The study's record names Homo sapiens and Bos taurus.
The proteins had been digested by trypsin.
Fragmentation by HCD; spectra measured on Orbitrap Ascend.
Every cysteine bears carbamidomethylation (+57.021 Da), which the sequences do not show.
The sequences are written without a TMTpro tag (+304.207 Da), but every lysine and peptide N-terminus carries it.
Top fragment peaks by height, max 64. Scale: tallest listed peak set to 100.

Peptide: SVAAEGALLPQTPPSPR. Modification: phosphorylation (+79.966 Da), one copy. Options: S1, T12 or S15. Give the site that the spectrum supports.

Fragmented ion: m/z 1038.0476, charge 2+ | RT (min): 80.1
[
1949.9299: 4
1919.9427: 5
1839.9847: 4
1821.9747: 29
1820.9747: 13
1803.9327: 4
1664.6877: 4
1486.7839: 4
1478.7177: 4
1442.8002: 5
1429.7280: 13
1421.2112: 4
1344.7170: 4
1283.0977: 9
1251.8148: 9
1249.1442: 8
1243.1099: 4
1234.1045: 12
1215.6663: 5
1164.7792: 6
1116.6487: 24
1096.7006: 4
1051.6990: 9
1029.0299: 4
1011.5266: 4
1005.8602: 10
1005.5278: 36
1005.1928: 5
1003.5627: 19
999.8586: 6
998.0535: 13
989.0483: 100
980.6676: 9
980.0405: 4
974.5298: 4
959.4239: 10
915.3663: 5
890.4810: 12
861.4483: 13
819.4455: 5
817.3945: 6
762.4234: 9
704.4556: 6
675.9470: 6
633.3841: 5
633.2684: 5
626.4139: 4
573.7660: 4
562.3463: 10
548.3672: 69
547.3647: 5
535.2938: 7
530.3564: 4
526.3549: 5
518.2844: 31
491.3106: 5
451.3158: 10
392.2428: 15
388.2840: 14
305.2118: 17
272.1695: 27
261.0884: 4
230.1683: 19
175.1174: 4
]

Answer: S15 (SVAAEGALLPQTPPS(+79.97)PR). Checked against y5 at 633.2684 and b12 at 1442.8002: S15 fits, no fit for T12. Take b1 at 392.2428, b8 at 1003.5627 and b9 at 1116.6487: this evidence fits S15 and not S1.

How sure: 99%
Identified fragments: 175.1174 is y1; 272.1695 is y2; 305.2118 is intact tag; 392.2428 is b1; 491.3106 is b2; 535.2938 is y5-98; 562.3463 is b3; 633.2684 is y5; 633.3841 is b4; 762.4234 is b5; 819.4455 is b6; 861.4483 is y8-98; 890.4810 is b7; 959.4239 is y8; 974.5298 is y9-98; 989.0483 is parent-98^2+; 1003.5627 is b8; 1029.0299 is parent-18^2+; 1116.6487 is b9; 1215.6663 is y12-98; 1344.7170 is y13-98; 1442.8002 is b12; 1486.7839 is y15-98